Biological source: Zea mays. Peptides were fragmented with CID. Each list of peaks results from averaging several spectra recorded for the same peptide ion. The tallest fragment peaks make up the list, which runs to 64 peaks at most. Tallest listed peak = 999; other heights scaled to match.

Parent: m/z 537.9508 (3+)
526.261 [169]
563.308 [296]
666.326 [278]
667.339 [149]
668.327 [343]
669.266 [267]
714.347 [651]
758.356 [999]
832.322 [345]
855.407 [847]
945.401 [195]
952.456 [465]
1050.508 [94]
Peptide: LAPPPSPPPPQQEEK (probable)
Matched intensity: 64%; Bonds covered: 5 of 14; Stretches of unproven order: L1-A2, P3-S6, P10-K15
Interpreted peaks: 758.356: y6, 855.407: y7, 952.456: y8, 714.347: y13++, 563.308: b6